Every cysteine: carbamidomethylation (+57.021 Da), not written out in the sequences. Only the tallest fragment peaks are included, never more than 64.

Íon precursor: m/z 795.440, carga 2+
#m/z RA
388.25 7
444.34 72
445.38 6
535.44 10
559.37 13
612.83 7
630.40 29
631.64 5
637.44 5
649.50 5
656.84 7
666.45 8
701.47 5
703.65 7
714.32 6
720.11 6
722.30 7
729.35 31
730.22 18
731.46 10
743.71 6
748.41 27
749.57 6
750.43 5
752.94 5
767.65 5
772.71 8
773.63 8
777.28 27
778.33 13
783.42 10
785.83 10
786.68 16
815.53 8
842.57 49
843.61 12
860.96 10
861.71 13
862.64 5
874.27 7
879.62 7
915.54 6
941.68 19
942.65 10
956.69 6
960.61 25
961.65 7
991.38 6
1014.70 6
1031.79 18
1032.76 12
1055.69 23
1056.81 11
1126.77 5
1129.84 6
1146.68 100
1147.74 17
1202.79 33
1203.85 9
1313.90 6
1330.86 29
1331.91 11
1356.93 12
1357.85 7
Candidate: MKQFNVLVADPISK 0.99
Elemental formula: C72H120N18O20S; Calculated monoisotopic mass: 1588.8647 Da; Intensity explained: 72%; Source protein: D-3-phosphoglycerate dehydrogenase (serA, A0A0H3KDB7); Protein's organism: Staphylococcus aureus; Observed mass: 1588.865 Da; Residues the ladder does not order: M1-K2, P11-I12, S13-K14
What each peak is: 388.25 -> b3, 444.34 -> y4, 445.38 -> y4 13C, 535.44 -> b4, 559.37 -> y5, 630.40 -> y6, 649.50 -> b5, 729.35 -> y7, 730.22 -> y7 13C, 748.41 -> b6, 749.57 -> b6 13C, 786.68 -> p-H2O^2, 842.57 -> y8, 843.61 -> y8 13C, 941.68 -> y9, 942.65 -> y9 13C, 960.61 -> b8, 961.65 -> b8 13C, 1014.70 -> b9-NH3, 1031.79 -> b9, 1032.76 -> b9 13C, 1055.69 -> y10, 1056.81 -> y10 13C, 1146.68 -> b10, 1147.74 -> b10 13C, 1202.79 -> y11, 1203.85 -> y11 13C, 1330.86 -> y12, 1331.91 -> y12 13C, 1356.93 -> b12, 1357.85 -> b12 13C

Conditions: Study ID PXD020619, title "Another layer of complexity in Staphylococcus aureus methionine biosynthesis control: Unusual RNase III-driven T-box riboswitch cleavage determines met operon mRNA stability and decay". The sample was taken from Staphylococcus aureus subsp. aureus str. Newman. Conditions of this sample: strain: Newman; material: cells; medium: chemically defined medium without methionine; treatment: methionine addition after methionine deprivation; dose: 10 mM methionine; time: 240 min after methionine addition; method: Orbitrap Elite, label-free. Digest: trypsin. Precursors were fragmented using CID. The fragment scans are low resolution (about ±0.5 m/z).